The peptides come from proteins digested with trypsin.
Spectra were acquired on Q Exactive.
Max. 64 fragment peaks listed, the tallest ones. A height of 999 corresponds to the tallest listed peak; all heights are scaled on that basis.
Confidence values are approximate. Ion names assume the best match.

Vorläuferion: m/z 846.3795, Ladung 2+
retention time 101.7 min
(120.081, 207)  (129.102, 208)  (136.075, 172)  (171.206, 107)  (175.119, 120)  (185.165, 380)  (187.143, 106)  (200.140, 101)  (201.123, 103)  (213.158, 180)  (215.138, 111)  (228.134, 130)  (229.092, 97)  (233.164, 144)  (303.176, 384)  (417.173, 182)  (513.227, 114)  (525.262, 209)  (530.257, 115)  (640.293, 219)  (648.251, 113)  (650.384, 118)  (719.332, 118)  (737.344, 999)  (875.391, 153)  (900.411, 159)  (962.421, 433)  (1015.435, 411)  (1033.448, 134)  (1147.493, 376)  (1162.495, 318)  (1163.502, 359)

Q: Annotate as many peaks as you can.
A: 525.262: y5 | 640.293: y6 | 737.344: y7 | 900.411: y8 | 1015.435: y9 | 1162.495: y10 | 417.173: b4 | 530.257: b5 | 129.102: y1-H2O | 200.140: y2-H2O | 201.123: y2-NH3 | 719.332: y7-H2O | 513.227: b5-NH3 | 228.134: int(NL) | 229.092: int(NN) | 120.081: immonium F | 136.075: immonium Y | 1163.502: y10 isotope

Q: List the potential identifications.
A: TSNNLFDYPN[Deamidated]GYSAK
Est. probability: 0.98

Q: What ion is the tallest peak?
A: The ion observed at m/z 737.344 is y7. It represents the last 7 residues (PNGYSAK), charge 1+.